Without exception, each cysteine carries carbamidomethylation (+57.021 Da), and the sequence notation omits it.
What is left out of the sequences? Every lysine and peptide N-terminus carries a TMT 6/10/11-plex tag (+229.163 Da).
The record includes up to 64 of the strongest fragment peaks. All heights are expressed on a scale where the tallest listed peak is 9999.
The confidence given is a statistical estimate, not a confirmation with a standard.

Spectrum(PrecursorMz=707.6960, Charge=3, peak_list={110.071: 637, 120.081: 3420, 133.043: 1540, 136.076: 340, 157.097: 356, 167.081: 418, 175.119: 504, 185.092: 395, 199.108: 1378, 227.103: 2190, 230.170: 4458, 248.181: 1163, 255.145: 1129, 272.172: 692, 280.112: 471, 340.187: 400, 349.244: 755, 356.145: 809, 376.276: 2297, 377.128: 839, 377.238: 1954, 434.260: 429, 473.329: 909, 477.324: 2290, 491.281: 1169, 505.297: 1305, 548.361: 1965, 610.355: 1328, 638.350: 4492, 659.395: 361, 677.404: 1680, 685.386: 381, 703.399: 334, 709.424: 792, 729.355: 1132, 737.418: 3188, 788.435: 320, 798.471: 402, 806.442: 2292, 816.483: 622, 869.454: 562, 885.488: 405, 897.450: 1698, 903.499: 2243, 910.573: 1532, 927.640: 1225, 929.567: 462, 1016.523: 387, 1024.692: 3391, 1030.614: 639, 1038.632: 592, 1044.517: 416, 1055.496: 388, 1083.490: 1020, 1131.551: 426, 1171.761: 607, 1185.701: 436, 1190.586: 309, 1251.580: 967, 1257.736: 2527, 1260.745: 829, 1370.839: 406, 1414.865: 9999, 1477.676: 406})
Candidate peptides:
#1 GFGFVCFSSPEEATK, firm, 98%
Error: +0.4 ppm | Explained intensity: 47% | Backbone bonds with an ion: 13 of 14 | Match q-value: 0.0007 | Measured neutral mass: 2120.066 Da | Order not shown by the fragments: G1-F2
Annotated peaks:
376.276,y1
477.324,y2
548.361,y3
677.404,y4
806.442,y5
903.499,y6
434.260,b2
491.281,b3
638.350,b4
737.418,b5
897.450,b6
1044.517,b7
1131.551,b8
659.395,y4-H2O
788.435,y5-H2O
885.488,y6-H2O
610.355,a4
709.424,a5
869.454,a6
1016.523,a7
356.145,internal PEE
120.081,imm F
133.043,imm C(cam)
230.170,whole tag

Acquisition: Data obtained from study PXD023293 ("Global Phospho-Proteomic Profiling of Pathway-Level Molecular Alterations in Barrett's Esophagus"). Sample source (organism): Homo sapiens. Sample conditions: material: esophageal biopsy; multiplexed: Barrett's esophagus, paired adjacent normal and non-Barrett's control biopsies. Digestion protease: trypsin. Instrument used: Q Exactive HF-X. The software merged each recognised isotope cluster into one peak at charge 1.